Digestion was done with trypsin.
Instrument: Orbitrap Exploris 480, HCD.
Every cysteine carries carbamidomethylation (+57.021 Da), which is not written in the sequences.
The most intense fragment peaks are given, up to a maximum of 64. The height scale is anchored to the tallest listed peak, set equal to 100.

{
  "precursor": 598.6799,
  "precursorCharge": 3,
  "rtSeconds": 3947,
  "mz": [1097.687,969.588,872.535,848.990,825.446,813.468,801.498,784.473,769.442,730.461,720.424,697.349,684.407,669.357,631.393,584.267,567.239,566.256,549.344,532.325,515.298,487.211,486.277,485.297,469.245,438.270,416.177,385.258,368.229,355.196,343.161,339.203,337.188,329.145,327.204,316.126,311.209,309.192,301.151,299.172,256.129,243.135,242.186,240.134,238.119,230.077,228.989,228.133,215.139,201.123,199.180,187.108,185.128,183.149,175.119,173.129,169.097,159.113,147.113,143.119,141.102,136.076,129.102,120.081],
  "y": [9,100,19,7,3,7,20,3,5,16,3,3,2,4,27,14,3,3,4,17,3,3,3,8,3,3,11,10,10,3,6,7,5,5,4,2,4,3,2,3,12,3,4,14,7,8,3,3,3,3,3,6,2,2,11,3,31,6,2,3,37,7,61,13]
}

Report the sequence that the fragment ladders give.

For precursor m/z 598.6799 and charge 3+: neutral mass 1793.018 Da.

y series, C-terminal end first, starting from the mass of water plus a proton (19.018):
y1 175.119: +156.101 = R
y3 385.258: +210.139 = a gap that could be L/I + P
y4 532.325: +147.067 = F
y5 631.393: +99.068 = V
y6 730.461: +99.068 = V
y7 801.498: +71.037 = A
y8 872.535: +71.037 = A
y9 969.588: +97.053 = P
y10 1097.687: +128.099 = K
From the last y ion up to MH+: 696.34 = an unread stretch

b series from the N-terminal end, starting value H+ (1.007):
b2 169.097: +168.090 = a gap that could be A + P
b3 256.129: +87.032 = S
b4 355.196: +99.067 = V
b5 469.245: +114.049 = N
b6 584.267: +115.022 = D
b7 697.349: +113.082 = L/I
b8 825.446: +128.097 = K

The steps fix [gap 168.090]SVNDLKPAAVVF[gap 210.139]R, where a mass stands for residues that they leave open. Each L may be isoleucine.

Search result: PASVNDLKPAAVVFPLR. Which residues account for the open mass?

PA accounts for the 168.090 gap (calc. 168.090).
PL accounts for the 210.139 gap (calc. 210.137).
Peptide mass: 1793.020 Da (calculated).

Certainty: 0.99
Peak assignments: 120.081 imm F, 141.102 a2, 159.113 int. SV-CO, 169.097 b2, 175.119 y1, 187.108 int. SV, 228.133 a3, 230.077 int. ND, 238.119 b3-H2O, 240.134 int. PAA, 242.186 int. LK, 256.129 b3, 301.151 int. SVN, 327.204 a4, 329.145 int. VND, 337.188 b4-H2O, 339.203 int. PAAV, 343.161 int. NDL, 355.196 b4, 368.229 y3-NH3, 385.258 y3, 416.177 int. SVND, 438.270 int. PAAVV, 469.245 b5, 485.297 y9(2+), 515.298 y4-NH3, 532.325 y4, 549.344 y10(2+), 566.256 b6-H2O, 567.239 b6-NH3, 584.267 b6, 631.393 y5, 669.357 a7, 697.349 b7, 720.424 y13(2+), 730.461 y6, 784.473 y7-NH3, 801.498 y7, 813.468 y15(2+), 825.446 b8, 848.990 y16(2+), 872.535 y8, 969.588 y9, 1097.687 y10